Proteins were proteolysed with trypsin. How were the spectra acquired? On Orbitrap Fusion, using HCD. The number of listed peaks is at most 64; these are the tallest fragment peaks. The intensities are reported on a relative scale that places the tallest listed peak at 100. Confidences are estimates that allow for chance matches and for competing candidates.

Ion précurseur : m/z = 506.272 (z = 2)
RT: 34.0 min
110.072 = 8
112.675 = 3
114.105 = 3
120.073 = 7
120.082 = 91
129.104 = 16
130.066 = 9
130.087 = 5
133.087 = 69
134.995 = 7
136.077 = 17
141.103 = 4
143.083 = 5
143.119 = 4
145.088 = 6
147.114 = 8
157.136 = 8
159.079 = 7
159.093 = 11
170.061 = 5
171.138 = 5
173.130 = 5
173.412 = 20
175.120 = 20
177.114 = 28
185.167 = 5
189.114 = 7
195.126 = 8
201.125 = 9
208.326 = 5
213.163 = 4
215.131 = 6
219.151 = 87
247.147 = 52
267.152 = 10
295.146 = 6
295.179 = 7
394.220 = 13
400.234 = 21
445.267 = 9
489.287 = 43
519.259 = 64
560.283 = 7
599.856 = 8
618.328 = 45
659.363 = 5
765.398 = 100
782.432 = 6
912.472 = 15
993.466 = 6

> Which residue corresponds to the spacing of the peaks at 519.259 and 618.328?
For a gap of 99.069, the match is valine (V), with residue mass 99.068.

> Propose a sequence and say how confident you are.
VFFVGTGER
Est. probability: 99%

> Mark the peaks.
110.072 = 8 unknown
112.675 = 3 unknown
114.105 = 3 unknown
120.073 = 7 unknown
120.082 = 91 Imm-F
129.104 = 16 unknown
130.066 = 9 unknown
130.087 = 5 unknown
133.087 = 69 unknown
134.995 = 7 unknown
136.077 = 17 unknown
141.103 = 4 unknown
143.083 = 5 unknown
143.119 = 4 unknown
145.088 = 6 unknown
147.114 = 8 unknown
157.136 = 8 unknown
159.079 = 7 int GT
159.093 = 11 unknown
170.061 = 5 unknown
171.138 = 5 unknown
173.130 = 5 unknown
173.412 = 20 unknown
175.120 = 20 y1
177.114 = 28 unknown
185.167 = 5 unknown
189.114 = 7 unknown
195.126 = 8 unknown
201.125 = 9 unknown
208.326 = 5 unknown
213.163 = 4 unknown
215.131 = 6 unknown
219.151 = 87 a2
247.147 = 52 b2
267.152 = 10 int FF-CO
295.146 = 6 int FF
295.179 = 7 unknown
394.220 = 13 b3
400.234 = 21 unknown
445.267 = 9 unknown
489.287 = 43 unknown
519.259 = 64 y5
560.283 = 7 unknown
599.856 = 8 unknown
618.328 = 45 y6
659.363 = 5 unknown
765.398 = 100 y7
782.432 = 6 unknown
912.472 = 15 y8
993.466 = 6 unknown

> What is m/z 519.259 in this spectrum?
At m/z 519.259: y5, corresponding to the last 5 residues (GTGER), charge 1+.